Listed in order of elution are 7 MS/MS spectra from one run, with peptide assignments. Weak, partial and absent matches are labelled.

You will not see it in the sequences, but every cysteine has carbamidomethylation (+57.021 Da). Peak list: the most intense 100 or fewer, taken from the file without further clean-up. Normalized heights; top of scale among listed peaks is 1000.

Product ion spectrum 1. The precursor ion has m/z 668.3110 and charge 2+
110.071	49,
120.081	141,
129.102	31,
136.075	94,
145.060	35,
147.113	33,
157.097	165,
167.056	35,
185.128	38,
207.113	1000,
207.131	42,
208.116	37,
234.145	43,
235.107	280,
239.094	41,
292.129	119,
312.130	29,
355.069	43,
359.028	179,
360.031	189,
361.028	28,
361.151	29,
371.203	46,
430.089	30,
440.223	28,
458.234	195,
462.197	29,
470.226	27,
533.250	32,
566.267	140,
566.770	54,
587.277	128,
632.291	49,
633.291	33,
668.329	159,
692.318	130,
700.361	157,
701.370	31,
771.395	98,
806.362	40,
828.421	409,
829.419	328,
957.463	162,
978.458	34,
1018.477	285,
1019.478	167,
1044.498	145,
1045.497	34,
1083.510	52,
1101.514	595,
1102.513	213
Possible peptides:
* SFGSEGALESHSK - firm, 99%
Modifications: none; Intensity explained: 69%; Bond coverage: 11 of 12; Protein match: C2H2-type domain-containing protein (A0A3Q7HYW7); Position in protein: 258-270; Residues whose order the peaks leave open: S1-F2
Fragment matches:
147.113 y1 +K
234.145 y2 +S
371.203 y3 +H
458.234 y4 +S
587.277 y5 +E
700.361 y6 +L
771.395 y7 +A
828.421 y8 +G
957.463 y9 +E
1044.498 y10 +S
1101.514 y11 +G
235.107 b2 +SF
292.129 b3 +G
129.102 y1-H2O
440.223 y4-H2O
470.226 y9-H2O^2
1083.510 y11-H2O
361.151 b4-H2O
207.113 a2
145.060 internal-GS
185.128 internal-AL
312.130 internal-SHS
110.071 immonium H
120.081 immonium F
208.116 a2 isotope
701.370 y6 isotope
829.419 y8 isotope
1045.497 y10 isotope
1102.513 y11 isotope

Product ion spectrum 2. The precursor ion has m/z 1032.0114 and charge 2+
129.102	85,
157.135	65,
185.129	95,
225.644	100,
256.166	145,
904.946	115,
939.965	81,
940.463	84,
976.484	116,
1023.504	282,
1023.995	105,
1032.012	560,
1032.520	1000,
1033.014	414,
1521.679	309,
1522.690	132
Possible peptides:
* LAAASKDESSQVEEEQTLK - tentative, 60%
Fragment matches:
1521.679 y13
939.965 y17^2
185.129 b2 +LA
256.166 b3 +A
129.102 y1-H2O
157.135 a2
1023.504 parent-NH3^2
1032.012 parent^2
940.463 y17^2 isotope
1032.520 parent^2 isotope
1033.014 parent^2 2nd isotope
1522.690 y13 isotope

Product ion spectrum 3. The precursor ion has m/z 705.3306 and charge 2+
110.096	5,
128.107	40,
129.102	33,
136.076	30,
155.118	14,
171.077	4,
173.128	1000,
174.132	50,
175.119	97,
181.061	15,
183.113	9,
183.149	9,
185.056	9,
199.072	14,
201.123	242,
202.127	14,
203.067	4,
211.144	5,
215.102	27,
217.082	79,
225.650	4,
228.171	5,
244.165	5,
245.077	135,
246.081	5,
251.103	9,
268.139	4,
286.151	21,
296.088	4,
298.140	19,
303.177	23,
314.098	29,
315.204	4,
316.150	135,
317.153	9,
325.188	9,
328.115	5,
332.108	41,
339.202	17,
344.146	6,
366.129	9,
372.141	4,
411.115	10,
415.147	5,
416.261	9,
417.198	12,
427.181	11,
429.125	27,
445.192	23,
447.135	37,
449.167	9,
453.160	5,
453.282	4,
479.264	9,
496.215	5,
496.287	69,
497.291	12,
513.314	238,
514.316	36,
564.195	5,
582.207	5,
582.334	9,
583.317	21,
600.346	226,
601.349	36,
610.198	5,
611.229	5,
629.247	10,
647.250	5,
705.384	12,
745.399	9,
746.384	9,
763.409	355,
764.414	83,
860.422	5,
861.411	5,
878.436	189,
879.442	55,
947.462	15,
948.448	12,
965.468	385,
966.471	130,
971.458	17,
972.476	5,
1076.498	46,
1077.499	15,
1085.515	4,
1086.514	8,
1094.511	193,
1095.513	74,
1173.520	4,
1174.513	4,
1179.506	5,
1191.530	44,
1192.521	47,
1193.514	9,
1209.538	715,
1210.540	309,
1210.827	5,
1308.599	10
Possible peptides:
* TVDESDYSPLQR - firm, 99%
Modifications: none; Intensity explained: 95%; Bond coverage: 11 of 11; Residues whose order the peaks leave open: none
Fragment matches:
175.119 y1 +R
303.177 y2 +Q
416.261 y3 +L
513.314 y4 +P
600.346 y5 +S
763.409 y6 +Y
878.436 y7 +D
965.468 y8 +S
1094.511 y9 +E
1209.538 y10 +D
1308.599 y11 +V
201.123 b2 +TV
316.150 b3 +D
445.192 b4 +E
647.250 b6 +SD
286.151 y2-NH3
496.287 y4-NH3
582.334 y5-H2O
583.317 y5-NH3
745.399 y6-H2O
746.384 y6-NH3
860.422 y7-H2O
861.411 y7-NH3
947.462 y8-H2O
948.448 y8-NH3
1076.498 y9-H2O
1191.530 y10-H2O
1192.521 y10-NH3
183.113 b2-H2O
298.140 b3-H2O
427.181 b4-H2O
629.247 b6-H2O
173.128 a2
417.198 a4
183.149 internal-PL-CO
185.056 internal-SD-H2O
199.072 internal-ES-H2O
203.067 internal-SD
211.144 internal-PL
215.102 internal-VD
217.082 internal-ES
245.077 internal-DE
251.103 internal-YS
314.098 internal-DES-H2O
332.108 internal-DES
339.202 internal-PLQ
344.146 internal-VDE
366.129 internal-SDY
447.135 internal-DESD
453.160 internal-SDYS
136.076 immonium Y
174.132 a2 isotope
202.127 b2 isotope
246.081 internal-DE isotope
317.153 b3 isotope
497.291 y4-NH3 isotope
514.316 y4 isotope
601.349 y5 isotope
764.414 y6 isotope
879.442 y7 isotope
966.471 y8 isotope
1077.499 y9-H2O isotope
1095.513 y9 isotope
1193.514 y10-NH3 isotope
1210.540 y10 isotope

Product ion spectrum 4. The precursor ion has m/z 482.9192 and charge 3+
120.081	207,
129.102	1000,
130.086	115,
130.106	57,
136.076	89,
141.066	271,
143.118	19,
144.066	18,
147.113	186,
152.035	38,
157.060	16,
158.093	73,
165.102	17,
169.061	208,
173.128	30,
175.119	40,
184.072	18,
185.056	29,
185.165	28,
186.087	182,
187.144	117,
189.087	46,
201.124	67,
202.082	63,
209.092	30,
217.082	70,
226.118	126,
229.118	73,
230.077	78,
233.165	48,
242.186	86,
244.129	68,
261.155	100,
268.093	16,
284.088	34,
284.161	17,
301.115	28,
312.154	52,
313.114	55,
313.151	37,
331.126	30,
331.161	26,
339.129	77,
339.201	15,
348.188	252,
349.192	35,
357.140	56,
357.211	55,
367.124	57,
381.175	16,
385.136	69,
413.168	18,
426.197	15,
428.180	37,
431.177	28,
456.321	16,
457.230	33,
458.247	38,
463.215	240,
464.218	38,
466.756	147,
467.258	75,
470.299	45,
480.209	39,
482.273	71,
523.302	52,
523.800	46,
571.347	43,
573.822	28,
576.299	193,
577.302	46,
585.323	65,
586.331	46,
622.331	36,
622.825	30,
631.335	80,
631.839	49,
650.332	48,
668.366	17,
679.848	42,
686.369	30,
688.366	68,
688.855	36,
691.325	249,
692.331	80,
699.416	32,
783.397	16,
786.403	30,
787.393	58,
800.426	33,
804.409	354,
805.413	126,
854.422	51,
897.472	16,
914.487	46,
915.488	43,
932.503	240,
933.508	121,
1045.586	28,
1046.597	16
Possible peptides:
* ANDTIKLDLDSNK - firm, 99%
Modifications: none; Intensity explained: 73%; Bond coverage: 11 of 12; Residues whose order the peaks leave open: A1-N2
Fragment matches:
147.113 y1 +K
261.155 y2 +N
348.188 y3 +S
463.215 y4 +D
576.299 y5 +L
691.325 y6 +D
804.409 y7 +L
932.503 y8 +K
466.756 y8^2
1045.586 y9 +I
523.302 y9^2
573.822 y10^2 +T
631.335 y11^2 +D
186.087 b2 +AN
301.115 b3 +D
129.102 y1-H2O
130.086 y1-NH3
244.129 y2-NH3
331.161 y3-NH3
786.403 y7-H2O
914.487 y8-H2O
458.247 y8-NH3^2
622.331 y11-H2O^2
622.825 y11-NH3^2
679.848 y12-NH3^2
169.061 b2-NH3
284.088 b3-NH3
385.136 b4-NH3
854.422 b8-NH3
158.093 a2
184.072 internal-SN-H2O
189.087 internal-DT-CO
201.124 internal-LD-CO
202.082 internal-SN
217.082 internal-DT
229.118 internal-LD
230.077 internal-ND
242.186 internal-IK
313.114 internal-NDT-H2O
331.126 internal-NDT
357.211 internal-KLD
431.177 internal-DLDS
456.321 internal-TIKL
457.230 internal-LDLD
470.299 internal-IKLD
130.106 y1-H2O isotope
349.192 y3 isotope
464.218 y4 isotope
467.258 y8^2 isotope
523.800 y9^2 isotope
577.302 y5 isotope
631.839 y11^2 isotope
692.331 y6 isotope
805.413 y7 isotope
915.488 y8-H2O isotope
933.508 y8 isotope
1046.597 y9 isotope

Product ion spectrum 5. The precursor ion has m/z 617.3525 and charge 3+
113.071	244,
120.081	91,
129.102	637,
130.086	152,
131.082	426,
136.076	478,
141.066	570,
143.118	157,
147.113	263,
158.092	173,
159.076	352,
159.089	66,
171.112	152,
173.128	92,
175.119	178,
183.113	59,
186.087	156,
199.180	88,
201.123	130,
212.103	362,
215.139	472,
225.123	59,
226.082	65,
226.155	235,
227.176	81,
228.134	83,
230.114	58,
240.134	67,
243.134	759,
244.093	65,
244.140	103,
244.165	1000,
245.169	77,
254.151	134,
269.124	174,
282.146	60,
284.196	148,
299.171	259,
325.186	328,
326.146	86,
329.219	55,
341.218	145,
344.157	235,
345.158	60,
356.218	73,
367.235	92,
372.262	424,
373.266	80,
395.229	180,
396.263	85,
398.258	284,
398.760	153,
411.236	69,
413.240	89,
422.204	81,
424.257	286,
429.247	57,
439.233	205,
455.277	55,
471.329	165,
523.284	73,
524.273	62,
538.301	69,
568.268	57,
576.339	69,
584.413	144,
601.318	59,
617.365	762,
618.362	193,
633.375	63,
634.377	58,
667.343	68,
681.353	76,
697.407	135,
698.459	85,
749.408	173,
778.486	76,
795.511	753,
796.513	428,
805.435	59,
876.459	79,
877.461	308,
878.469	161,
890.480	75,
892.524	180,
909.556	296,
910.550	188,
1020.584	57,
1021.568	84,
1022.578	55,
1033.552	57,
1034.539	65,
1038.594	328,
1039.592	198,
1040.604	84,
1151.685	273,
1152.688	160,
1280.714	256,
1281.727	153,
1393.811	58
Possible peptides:
* GTQGIIEIENPNLVKPK - firm, 99%
Modifications: none; Intensity explained: 74%; Bond coverage: 14 of 16; Protein match: Casein kinase substrate phosphoprotein PP28 domain-containing protein (LOC101250571, A0A3Q7FQB4); Position in protein: 65-81; Residues whose order the peaks leave open: G1-T2, Q3-G4
Fragment matches:
147.113 y1 +K
244.165 y2 +P
372.262 y3 +K
471.329 y4 +V
584.413 y5 +L
698.459 y6 +N
795.511 y7 +P
398.258 y7^2
909.556 y8 +N
455.277 y8^2
1038.594 y9 +E
1151.685 y10 +I
576.339 y10^2
1280.714 y11 +E
1393.811 y12 +I
697.407 y12^2
159.076 b2 +GT
344.157 b4 +QG
129.102 y1-H2O
130.086 y1-NH3
226.155 y2-H2O
284.196 y5-NH3^2
341.218 y6-NH3^2
778.486 y7-NH3
892.524 y8-NH3
1020.584 y9-H2O
1021.568 y9-NH3
141.066 b2-H2O
269.124 b3-H2O
326.146 b4-H2O
439.233 b5-H2O
681.353 b7-H2O
131.082 a2
143.118 internal-GI-CO
158.092 internal-QG-CO
171.112 internal-GI
186.087 internal-QG
199.180 internal-II-CO
212.103 internal-NP
215.139 internal-IE-CO
225.123 internal-IE-H2O
226.082 internal-EN-H2O
227.176 internal-II
228.134 internal-NL
230.114 internal-TQ
243.134 internal-IE
244.093 internal-EN
299.171 internal-QGI
325.186 internal-PNL
356.218 internal-IIE
413.240 internal-GIIE
424.257 internal-PNLV
244.140 internal-IE isotope
245.169 y2 isotope
345.158 b4 isotope
373.266 y3 isotope
398.760 y7^2 isotope
796.513 y7 isotope
1022.578 y9-NH3 isotope
1039.592 y9 isotope
1040.604 y9 2nd isotope
1152.688 y10 isotope
1281.727 y11 isotope

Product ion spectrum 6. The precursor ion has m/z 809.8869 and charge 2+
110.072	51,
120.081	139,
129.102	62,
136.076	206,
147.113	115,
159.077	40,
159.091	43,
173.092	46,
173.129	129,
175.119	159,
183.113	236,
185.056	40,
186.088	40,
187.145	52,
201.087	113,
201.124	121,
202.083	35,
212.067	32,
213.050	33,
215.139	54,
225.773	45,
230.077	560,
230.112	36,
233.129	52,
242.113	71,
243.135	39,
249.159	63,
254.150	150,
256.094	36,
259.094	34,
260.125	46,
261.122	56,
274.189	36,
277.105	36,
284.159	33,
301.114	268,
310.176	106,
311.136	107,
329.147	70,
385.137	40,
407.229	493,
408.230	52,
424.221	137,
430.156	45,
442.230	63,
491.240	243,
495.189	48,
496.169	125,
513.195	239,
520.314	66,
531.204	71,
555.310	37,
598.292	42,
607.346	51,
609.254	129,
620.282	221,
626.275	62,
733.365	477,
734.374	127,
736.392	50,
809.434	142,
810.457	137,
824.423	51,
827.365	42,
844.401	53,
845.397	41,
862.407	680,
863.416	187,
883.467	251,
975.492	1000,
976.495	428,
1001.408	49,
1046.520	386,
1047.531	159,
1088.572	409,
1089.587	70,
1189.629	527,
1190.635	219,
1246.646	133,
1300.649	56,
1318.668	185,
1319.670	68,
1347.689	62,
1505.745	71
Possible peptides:
* DNAETILEIENMAR - firm, 99%
Modifications: none; Intensity explained: 57%; Bond coverage: 10 of 13; Protein match: Methyltransferase (LOC101252680, A0A3Q7G6U9); Position in protein: 717-730; Residues whose order the peaks leave open: D1-N2, N11-A13
Fragment matches:
175.119 y1 +R
491.240 y4 +NMA
620.282 y5 +E
733.365 y6 +I
862.407 y7 +E
975.492 y8 +L
1088.572 y9 +I
1189.629 y10 +T
1318.668 y11 +E
230.077 b2 +DN
301.114 b3 +A
430.156 b4 +E
531.204 b5 +T
844.401 y7-H2O
1300.649 y11-H2O
212.067 b2-H2O
213.050 b2-NH3
513.195 b5-H2O
626.275 b6-H2O
202.083 a2
173.092 internal-AE-CO
186.088 internal-NA
187.145 internal-TI-CO
201.087 internal-AE
215.139 internal-TI
243.135 internal-LE
734.374 y6 isotope
863.416 y7 isotope
976.495 y8 isotope
1190.635 y10 isotope
1319.670 y11 isotope
Probably co-isolated: ISATSIYFESLPYK (2+), giving y1 147.113, b2 201.124, y2 310.176, y3 407.229, y4 520.314, y5 607.346, b7 736.392, y8 1046.520, y11 1347.689, y13 1505.745

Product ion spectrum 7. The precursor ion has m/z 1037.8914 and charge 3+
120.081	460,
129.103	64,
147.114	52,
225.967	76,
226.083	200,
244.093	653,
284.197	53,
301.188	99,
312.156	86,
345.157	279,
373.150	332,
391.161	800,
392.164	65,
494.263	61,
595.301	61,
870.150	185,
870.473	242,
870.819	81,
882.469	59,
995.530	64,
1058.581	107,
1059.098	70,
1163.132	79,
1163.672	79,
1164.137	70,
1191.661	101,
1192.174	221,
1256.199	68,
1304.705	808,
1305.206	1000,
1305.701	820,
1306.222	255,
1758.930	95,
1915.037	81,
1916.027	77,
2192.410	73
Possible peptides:
* ENFLPEGPITVGVTSGASTPDKVVEDVLIK - good, 90%
Modifications: none; Intensity explained: 74%; Bond coverage: 7 of 29; Protein match: 4-hydroxy-3-methylbut-2-enyl diphosphate reductase (HDR, D0VNY3); Position in protein: 419-448; Residues whose order the peaks leave open: E1-N2, P5-E6, G7-V11, G12-V13, T14-I29
Fragment matches:
147.114 y1 +K
1758.930 y17
1915.037 y19 +GV
1191.661 y24^2
1304.705 y26^2 +PE
244.093 b2 +EN
391.161 b3 +F
129.103 y1-H2O
226.083 b2-H2O
373.150 b3-H2O
494.263 internal-PEGPI
120.081 immonium F
392.164 b3 isotope
1192.174 y24^2 isotope
1305.206 y26^2 isotope
1305.701 y26^2 2nd isotope
1916.027 y19 isotope

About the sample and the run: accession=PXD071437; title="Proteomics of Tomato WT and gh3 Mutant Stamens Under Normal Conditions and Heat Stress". Sample origin: Solanum lycopersicum. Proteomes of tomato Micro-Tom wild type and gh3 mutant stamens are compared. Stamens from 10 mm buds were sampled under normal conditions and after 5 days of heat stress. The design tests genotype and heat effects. Recorded for this sample: strain: Micro-Tom; material: stamens from 10 mm floral buds. Cleaved with trypsin. The experiment used Q Exactive as its mass spectrometer.